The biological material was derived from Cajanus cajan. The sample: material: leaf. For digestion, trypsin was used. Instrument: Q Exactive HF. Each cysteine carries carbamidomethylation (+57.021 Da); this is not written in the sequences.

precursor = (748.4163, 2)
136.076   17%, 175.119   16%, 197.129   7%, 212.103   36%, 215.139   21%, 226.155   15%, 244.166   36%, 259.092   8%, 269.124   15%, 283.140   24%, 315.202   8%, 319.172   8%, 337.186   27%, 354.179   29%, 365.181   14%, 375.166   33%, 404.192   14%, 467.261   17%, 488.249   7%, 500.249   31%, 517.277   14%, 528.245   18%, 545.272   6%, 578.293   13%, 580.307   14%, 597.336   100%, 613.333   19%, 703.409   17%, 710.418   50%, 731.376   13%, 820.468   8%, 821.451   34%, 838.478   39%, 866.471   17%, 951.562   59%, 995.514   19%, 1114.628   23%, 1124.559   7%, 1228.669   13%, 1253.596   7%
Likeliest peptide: LGPNYLQIPANAPK 0.50 or LGPNYLQLPANAPK 0.50
Mass alone cannot separate the I and L versions.
Observed mass: 1494.818 Da
Fragment assignments (first sequence): 597.336 y6, 951.562 y9, 710.418 y7, 838.478 y8, 244.166 y2, 212.103 internal-PN, 821.451 y8-NH3, 375.166 internal-PNY, 354.179 internal-PANA, 283.140 internal-PAN, 1114.628 y10, 528.245 b5-NH3, 136.076 immonium Y, 269.124 internal-GPN, 226.155 y2-H2O, 580.307 y6-NH3, 365.181 b4-NH3, 517.277 a5, 1228.669 y11, 315.202 y3, 488.249 internal-PNYL, 545.272 b5